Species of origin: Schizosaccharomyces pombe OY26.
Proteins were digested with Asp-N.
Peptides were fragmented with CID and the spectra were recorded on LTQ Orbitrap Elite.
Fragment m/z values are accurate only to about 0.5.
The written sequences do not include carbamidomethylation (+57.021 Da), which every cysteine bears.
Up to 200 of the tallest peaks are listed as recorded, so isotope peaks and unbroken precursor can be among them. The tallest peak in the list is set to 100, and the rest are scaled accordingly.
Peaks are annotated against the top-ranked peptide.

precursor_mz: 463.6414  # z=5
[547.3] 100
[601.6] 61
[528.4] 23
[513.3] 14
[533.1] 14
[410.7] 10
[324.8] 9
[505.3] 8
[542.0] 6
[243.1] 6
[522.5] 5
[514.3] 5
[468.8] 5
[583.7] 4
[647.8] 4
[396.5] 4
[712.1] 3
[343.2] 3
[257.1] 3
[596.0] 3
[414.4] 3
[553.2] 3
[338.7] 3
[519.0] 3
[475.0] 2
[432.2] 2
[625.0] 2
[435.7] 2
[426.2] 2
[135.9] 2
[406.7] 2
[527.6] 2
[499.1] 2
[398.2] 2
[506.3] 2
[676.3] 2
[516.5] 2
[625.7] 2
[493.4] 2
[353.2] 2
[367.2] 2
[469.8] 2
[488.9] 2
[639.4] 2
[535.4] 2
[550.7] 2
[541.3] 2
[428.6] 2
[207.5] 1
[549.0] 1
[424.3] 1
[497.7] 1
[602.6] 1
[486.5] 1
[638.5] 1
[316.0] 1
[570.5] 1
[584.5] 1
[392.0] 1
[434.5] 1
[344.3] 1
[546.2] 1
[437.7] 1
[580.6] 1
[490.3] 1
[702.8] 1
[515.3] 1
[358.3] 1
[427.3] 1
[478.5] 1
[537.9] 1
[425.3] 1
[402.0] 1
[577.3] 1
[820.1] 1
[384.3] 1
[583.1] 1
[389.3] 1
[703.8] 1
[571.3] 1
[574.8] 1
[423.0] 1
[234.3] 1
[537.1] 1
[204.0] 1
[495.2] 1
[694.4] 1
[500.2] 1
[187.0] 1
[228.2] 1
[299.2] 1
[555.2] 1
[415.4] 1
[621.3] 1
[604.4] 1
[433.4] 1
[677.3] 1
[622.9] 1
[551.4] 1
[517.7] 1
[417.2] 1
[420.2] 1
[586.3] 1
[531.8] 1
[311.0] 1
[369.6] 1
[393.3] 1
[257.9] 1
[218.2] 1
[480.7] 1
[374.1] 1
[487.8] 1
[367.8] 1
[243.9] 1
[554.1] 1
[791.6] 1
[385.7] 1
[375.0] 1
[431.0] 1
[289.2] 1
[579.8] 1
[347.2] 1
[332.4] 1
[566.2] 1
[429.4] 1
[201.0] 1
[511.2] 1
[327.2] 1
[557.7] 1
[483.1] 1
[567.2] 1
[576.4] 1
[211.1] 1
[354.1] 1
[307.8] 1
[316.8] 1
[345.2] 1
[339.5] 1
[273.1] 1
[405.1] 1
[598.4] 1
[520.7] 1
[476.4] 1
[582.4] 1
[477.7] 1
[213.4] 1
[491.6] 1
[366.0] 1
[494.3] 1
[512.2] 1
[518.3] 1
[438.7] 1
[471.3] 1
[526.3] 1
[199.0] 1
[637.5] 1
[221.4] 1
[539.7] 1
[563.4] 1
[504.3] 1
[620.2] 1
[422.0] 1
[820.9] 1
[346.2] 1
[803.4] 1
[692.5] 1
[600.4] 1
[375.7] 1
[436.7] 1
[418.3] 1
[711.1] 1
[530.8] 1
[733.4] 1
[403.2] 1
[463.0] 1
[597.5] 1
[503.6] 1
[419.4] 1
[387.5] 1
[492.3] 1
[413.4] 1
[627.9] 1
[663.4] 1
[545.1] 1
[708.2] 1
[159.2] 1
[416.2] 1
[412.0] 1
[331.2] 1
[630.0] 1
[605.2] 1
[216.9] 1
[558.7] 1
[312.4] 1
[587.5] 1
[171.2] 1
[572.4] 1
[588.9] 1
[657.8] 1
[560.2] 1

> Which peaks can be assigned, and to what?
528.4 -> y(13)(3+); 547.3 -> y(14)(3+); 601.6 -> y(15)(3+); 343.2 -> b(3); 513.3 -> b(5); 257.1 -> b(5)(2+); 338.7 -> b(6)(2+); 135.9 -> imm Y; 514.3 -> b(5) isotope

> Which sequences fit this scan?
DARVAYGCQQAYKMNILKKG (confident, 99%)

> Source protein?
Pyruvate kinase (pyk1, Q10208), residues 465 to 484.